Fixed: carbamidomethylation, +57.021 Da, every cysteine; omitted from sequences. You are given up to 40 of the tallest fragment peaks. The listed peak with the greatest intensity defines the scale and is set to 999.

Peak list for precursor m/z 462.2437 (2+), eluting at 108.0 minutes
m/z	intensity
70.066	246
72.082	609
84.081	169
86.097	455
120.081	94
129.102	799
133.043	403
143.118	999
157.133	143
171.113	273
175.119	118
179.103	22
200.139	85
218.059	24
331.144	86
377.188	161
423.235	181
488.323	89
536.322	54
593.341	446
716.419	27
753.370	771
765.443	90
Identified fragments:
175.119 → y1 +R
423.235 → y3 +FT
536.322 → y4 +L
593.341 → y5 +G
753.370 → y6 +C
377.188 → y6^2
171.113 → b2 +AV
331.144 → b3 +C
143.118 → a2
218.059 → internal CG
72.082 → immonium V
86.097 → immonium L/I
120.081 → immonium F
133.043 → immonium C(cam)
Plausible peptides: {"AVCGLFTR": "99%"}
Monoisotopic mass: 922.4695 Da
Intensity explained: 74%
Backbone bonds with an ion: 5 of 7
Precursor neutral mass: 922.473 Da

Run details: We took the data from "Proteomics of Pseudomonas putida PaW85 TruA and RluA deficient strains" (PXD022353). The sample under study is from Pseudomonas putida KT2440. Experimental condition: strain: PaW85 (KT2440 isogenic); material: whole cells; genotype: rluA deletion; medium: M9 glucose + casamino acids; time: mid-log phase. The proteins underwent trypsin digestion. Instrument used: LTQ Orbitrap XL.